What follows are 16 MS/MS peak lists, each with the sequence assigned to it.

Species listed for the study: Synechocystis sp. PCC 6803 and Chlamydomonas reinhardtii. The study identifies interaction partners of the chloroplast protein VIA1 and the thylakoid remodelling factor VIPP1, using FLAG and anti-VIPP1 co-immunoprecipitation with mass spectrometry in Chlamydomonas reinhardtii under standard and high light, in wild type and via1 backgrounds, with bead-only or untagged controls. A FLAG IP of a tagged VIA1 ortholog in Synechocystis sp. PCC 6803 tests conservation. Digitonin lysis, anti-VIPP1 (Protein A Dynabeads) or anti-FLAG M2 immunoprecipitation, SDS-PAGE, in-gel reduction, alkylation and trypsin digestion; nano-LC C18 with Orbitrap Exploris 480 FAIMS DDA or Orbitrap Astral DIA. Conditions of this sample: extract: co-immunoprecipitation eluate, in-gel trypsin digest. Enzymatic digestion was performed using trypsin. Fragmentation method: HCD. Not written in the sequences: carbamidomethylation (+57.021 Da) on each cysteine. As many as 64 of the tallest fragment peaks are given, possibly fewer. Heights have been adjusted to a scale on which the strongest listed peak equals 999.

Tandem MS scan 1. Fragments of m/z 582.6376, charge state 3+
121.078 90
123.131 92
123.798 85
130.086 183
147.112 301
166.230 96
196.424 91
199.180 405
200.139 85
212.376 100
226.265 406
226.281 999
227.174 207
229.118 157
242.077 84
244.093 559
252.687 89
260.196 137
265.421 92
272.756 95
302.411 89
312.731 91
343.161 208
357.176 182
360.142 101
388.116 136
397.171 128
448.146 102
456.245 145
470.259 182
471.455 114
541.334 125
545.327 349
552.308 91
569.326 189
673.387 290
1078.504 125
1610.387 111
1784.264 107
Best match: LLDQVVEEM(ox)QGDLIK, secure
Modified residues: oxidation on M9 | Formula: C75H128N18O27S | From protein: Chloroplast vesicle-inducing protein in plastids 1 (CHLRE_13g583550v5, Q66YD0)
Peak labels:
| m/z | ion |
|---|---|
| 130.086 | y1-NH3 |
| 147.112 | y1 |
| 199.180 | a2 |
| 227.174 | b2 |
| 260.196 | y2 |
| 343.161 | int(DQV) |
| 357.176 | int(LDQ) |
| 448.146 | int(M(ox)QGD) |
| 456.245 | int(LDQV) |
| 470.259 | b4 |
| 541.334 | a5 |
| 545.327 | y5 |
| 569.326 | b5 |
| 673.387 | y6 |
| 1078.504 | y9 |

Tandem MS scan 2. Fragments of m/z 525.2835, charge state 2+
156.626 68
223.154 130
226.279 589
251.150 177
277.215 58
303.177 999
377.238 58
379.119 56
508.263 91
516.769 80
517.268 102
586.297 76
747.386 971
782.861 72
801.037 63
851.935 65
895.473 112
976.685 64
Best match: HLGRPADQR, probable
Modified residues: none | Formula: C43H72N18O13 | From protein: Large ribosomal subunit protein bL17c (CHLRE_02g108850v5, A8I3M4)
Peak labels:
| m/z | ion |
|---|---|
| 223.154 | a2 |
| 251.150 | b2 |
| 303.177 | y2 |
| 516.769 | p-NH3(2+) |
| 517.268 | p-NH3(2+)+i |
| 586.297 | y5 |
| 747.386 | b7 |
| 895.473 | y8-NH3 |

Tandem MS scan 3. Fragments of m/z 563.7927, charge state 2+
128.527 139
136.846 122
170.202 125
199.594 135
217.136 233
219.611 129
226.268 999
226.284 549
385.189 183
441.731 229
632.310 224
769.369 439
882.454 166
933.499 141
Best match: MLIHNQTNR, probable
Modified residues: none | Formula: C46H79N17O14S | From protein: DNA-directed RNA polymerase subunit (rpoC1, A0A218N8D6)
Peak labels:
| m/z | ion |
|---|---|
| 217.136 | a2 |
| 385.189 | y6(2+) |
| 441.731 | y7(2+) |
| 632.310 | y5 |
| 769.369 | y6 |
| 882.454 | y7 |

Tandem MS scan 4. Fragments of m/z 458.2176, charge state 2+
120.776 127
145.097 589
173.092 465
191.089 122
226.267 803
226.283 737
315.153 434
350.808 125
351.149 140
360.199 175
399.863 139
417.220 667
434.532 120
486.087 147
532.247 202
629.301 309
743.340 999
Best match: TAGGPDGAGGR, secure
Modified residues: none | Formula: C35H58N14O15 | From protein: Coatomer subunit beta (CHLRE_04g217921v5, A0A2K3DTG4)
Peak labels:
| m/z | ion |
|---|---|
| 145.097 | a2 |
| 173.092 | b2 |
| 315.153 | y7(2+) |
| 360.199 | y4 |
| 417.220 | y5 |
| 532.247 | y6 |
| 629.301 | y7 |
| 743.340 | y9 |

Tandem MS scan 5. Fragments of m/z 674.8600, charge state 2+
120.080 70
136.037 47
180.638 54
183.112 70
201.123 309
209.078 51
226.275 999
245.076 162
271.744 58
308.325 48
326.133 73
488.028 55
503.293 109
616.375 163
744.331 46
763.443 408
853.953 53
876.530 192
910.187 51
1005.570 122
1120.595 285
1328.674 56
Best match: EVDEIFINTIR, secure
Modified residues: none | Formula: C60H97N15O20 | From protein: GMP synthase [glutamine-hydrolyzing] (CHLRE_02g092900v5, Q84UB2)
Peak labels:
| m/z | ion |
|---|---|
| 120.080 | immonium F |
| 201.123 | a2 |
| 245.076 | int(DE) |
| 326.133 | b3-H2O |
| 503.293 | y4 |
| 616.375 | y5 |
| 763.443 | y6 |
| 876.530 | y7 |
| 1005.570 | y8 |
| 1120.595 | y9 |

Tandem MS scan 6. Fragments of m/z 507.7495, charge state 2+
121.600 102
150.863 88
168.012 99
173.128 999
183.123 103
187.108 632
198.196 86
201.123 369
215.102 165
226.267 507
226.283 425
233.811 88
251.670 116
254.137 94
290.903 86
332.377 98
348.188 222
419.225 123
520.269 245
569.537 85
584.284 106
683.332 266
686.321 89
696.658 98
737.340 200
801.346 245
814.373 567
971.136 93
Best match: SIMYTAGSGK, secure
Modified residues: none | Formula: C43H71N11O15S | From protein: Alpha-1,4 glucan phosphorylase (PHOA, Q2VA40)
Peak labels:
| m/z | ion |
|---|---|
| 173.128 | a2 |
| 187.108 | y2-NH3 |
| 201.123 | b2 |
| 348.188 | y4 |
| 419.225 | y5 |
| 520.269 | y6 |
| 683.332 | y7 |
| 814.373 | y8 |

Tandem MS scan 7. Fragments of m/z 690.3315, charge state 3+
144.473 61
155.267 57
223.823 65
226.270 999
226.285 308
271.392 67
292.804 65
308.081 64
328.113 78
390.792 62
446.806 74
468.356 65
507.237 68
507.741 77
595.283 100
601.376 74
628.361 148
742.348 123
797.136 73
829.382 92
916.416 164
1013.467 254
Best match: KVASEIPDDTPSSFADFSR, probable
Modified residues: none | Formula: C90H137N23O33 | From protein: 38 kDa ribosome-associated protein (Rap38, Q6Y682)
Peak labels:
| m/z | ion |
|---|---|
| 328.113 | int(PDD) |
| 507.237 | y9(2+) |
| 507.741 | y9(2+)+i |
| 595.283 | y5 |
| 628.361 | b6 |
| 742.348 | y6 |
| 829.382 | y7 |
| 916.416 | y8 |
| 1013.467 | y9 |

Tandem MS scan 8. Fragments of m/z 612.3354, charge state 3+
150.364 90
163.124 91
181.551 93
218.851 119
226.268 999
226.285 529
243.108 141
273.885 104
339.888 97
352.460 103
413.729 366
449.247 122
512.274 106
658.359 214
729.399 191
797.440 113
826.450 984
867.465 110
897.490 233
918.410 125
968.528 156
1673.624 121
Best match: GGQAAGAVLAAAAPAGQLQGR, probable
Modified residues: none | Formula: C77H131N27O25 | From protein: Uncharacterized protein (CHLRE_03g179901v5, A0A2K3DXQ3)
Peak labels:
| m/z | ion |
|---|---|
| 243.108 | b3 |
| 413.729 | y8(2+) |
| 449.247 | y9(2+) |
| 658.359 | y6 |
| 729.399 | y7 |
| 826.450 | y8 |
| 867.465 | b11 |
| 897.490 | y9 |
| 968.528 | y10 |

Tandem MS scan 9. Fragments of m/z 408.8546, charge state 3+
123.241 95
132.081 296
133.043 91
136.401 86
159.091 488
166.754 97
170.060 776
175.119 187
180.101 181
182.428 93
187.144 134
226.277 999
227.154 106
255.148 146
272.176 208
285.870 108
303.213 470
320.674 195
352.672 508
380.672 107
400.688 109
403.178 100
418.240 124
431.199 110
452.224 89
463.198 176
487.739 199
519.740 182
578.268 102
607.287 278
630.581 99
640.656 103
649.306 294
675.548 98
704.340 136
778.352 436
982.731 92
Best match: WIM(ox)EACDKR, secure
Modified residues: oxidation on M3 | Formula: C51H81N15O16S2 | From protein: Small ribosomal subunit protein uS7c (rps7, P48267)
Peak labels:
| m/z | ion |
|---|---|
| 133.043 | immonium C(cam) |
| 159.091 | immonium W |
| 175.119 | y1 |
| 272.176 | a2 |
| 303.213 | y2 |
| 380.672 | y6-H2O(2+) |
| 403.178 | p-NH3(3+) |
| 418.240 | y3 |
| 431.199 | y7-CH4SO(2+) |
| 463.198 | y7(2+) |
| 487.739 | y8-CH4SO(2+) |
| 519.740 | y8(2+) |
| 578.268 | y4 |
| 649.306 | y5 |
| 778.352 | y6 |

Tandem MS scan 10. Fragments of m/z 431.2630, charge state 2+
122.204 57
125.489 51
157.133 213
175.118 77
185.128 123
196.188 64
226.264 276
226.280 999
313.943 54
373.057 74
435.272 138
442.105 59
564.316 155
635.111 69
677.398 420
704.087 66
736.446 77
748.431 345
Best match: LALELFR, secure
Modified residues: none | Formula: C41H68N10O10 | From protein: Uncharacterized protein (CHLRE_03g197400v5, A0A2K3DYS1)
Peak labels:
| m/z | ion |
|---|---|
| 157.133 | a2 |
| 175.118 | y1 |
| 185.128 | b2 |
| 435.272 | y3 |
| 564.316 | y4 |
| 677.398 | y5 |
| 748.431 | y6 |

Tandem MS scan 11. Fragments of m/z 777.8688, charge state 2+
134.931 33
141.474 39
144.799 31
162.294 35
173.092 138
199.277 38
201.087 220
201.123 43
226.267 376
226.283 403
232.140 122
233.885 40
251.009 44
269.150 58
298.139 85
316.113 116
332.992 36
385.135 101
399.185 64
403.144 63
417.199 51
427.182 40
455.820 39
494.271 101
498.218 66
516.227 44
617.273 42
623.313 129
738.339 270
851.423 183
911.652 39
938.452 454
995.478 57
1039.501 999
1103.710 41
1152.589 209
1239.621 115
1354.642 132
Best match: AEDSLTSLDEYVGR, secure
Modified residues: none | Formula: C65H103N17O27 | From protein: Heat shock protein 90C (HSP90C, Q66T67)
Peak labels:
| m/z | ion |
|---|---|
| 173.092 | a2 |
| 201.087 | b2 |
| 201.123 | int(SL) |
| 232.140 | y2 |
| 316.113 | b3 |
| 385.135 | b4-H2O |
| 403.144 | b4 |
| 417.199 | int(DSLT) |
| 494.271 | y4 |
| 498.218 | b5-H2O |
| 516.227 | b5 |
| 617.273 | b6 |
| 623.313 | y5 |
| 738.339 | y6 |
| 851.423 | y7 |
| 938.452 | y8 |
| 1039.501 | y9 |
| 1152.589 | y10 |
| 1239.621 | y11 |
| 1354.642 | y12 |

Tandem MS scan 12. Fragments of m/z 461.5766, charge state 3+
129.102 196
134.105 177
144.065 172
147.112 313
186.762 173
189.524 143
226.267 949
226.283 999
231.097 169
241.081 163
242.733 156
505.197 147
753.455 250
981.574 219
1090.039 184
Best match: (ac)-TEEEVDKHILK, probable
Modified residues: acetylation on the N-terminus | Formula: C60H99N15O22 | From protein: Mitogen-activated protein kinase (CHLRE_13g607300v5, A0A2K3D1L5)
Peak labels:
| m/z | ion |
|---|---|
| 129.102 | y1-H2O |
| 144.065 | b1 |
| 147.112 | y1 |
| 753.455 | y6 |
| 981.574 | y8 |

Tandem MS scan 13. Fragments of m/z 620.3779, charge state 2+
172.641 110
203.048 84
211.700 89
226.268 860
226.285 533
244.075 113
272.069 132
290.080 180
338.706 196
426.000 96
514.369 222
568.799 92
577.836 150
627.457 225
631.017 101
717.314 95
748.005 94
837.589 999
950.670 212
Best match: ECLPLLLILR, probable
Modified residues: only the fixed ones | Formula: C57H102N14O14S | From protein: 40S ribosomal protein S4 (CHLRE_06g308250v5, A8IMP6)
Peak labels:
| m/z | ion |
|---|---|
| 272.069 | b2-H2O |
| 290.080 | b2 |
| 514.369 | y4 |
| 627.457 | y5 |
| 837.589 | y7 |
| 950.670 | y8 |

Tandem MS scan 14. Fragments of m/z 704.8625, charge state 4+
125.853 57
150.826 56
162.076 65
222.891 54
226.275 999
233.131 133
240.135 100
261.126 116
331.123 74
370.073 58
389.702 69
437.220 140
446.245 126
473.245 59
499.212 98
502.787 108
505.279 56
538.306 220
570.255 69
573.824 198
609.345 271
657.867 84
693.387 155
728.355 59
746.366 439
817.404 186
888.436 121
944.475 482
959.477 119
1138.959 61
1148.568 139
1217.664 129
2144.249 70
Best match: VYHVAHALLAAAPAAGSDAAAAAPSSSGPSK, probable
Modified residues: none | Formula: C123H194N36O40 | From protein: Signal recognition particle subunit SRP68 (CHLRE_06g267100v5, A0A2K3DN40)
Peak labels:
| m/z | ion |
|---|---|
| 240.135 | int(AAP) |
| 331.123 | int(AGSD) |
| 389.702 | b7(2+) |
| 446.245 | b8(2+) |
| 499.212 | int(PAAGSD) |
| 502.787 | b9(2+) |
| 505.279 | b16(3+) |
| 538.306 | b10(2+) |
| 573.824 | b11(2+) |
| 609.345 | b12(2+) |
| 657.867 | b13(2+) |
| 693.387 | b14(2+) |
| 728.355 | y8-H2O |
| 746.366 | y8 |
| 817.404 | y9 |
| 888.436 | y10 |
| 959.477 | y11 |

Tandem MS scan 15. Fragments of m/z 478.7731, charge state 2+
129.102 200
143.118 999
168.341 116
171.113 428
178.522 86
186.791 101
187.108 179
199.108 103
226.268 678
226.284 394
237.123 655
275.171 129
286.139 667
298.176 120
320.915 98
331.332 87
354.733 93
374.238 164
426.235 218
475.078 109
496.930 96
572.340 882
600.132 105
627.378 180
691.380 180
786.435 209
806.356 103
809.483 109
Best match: GLDVPTVQK, secure
Modified residues: none | Formula: C42H73N11O14 | From protein: Uncharacterized protein (CHLRE_06g272850v5, A8HVP7)
Peak labels:
| m/z | ion |
|---|---|
| 129.102 | y1-H2O |
| 143.118 | a2 |
| 171.113 | b2 |
| 199.108 | int(PT) |
| 275.171 | y2 |
| 286.139 | b3 |
| 298.176 | int(VPT) |
| 374.238 | y3 |
| 426.235 | int(PTVQ) |
| 572.340 | y5 |
| 786.435 | y7 |

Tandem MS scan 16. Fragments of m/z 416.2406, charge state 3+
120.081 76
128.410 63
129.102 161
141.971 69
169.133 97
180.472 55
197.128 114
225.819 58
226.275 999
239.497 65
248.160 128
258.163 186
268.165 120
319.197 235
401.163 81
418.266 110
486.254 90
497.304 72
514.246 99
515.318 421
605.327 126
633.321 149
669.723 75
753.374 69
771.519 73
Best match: FKDEIVPVATK, secure
Modified residues: none | Formula: C58H95N13O17 | From protein: acetyl-CoA C-acyltransferase (CHLRE_17g723650v5, A8J6J6)
Peak labels:
| m/z | ion |
|---|---|
| 120.081 | immonium F |
| 129.102 | y1-H2O |
| 248.160 | y2 |
| 258.163 | y5(2+) |
| 268.165 | int(PVA) |
| 319.197 | y3 |
| 418.266 | y4 |
| 486.254 | int(KDEI) |
| 497.304 | y5-H2O |
| 515.318 | y5 |
| 605.327 | a5 |
| 633.321 | b5 |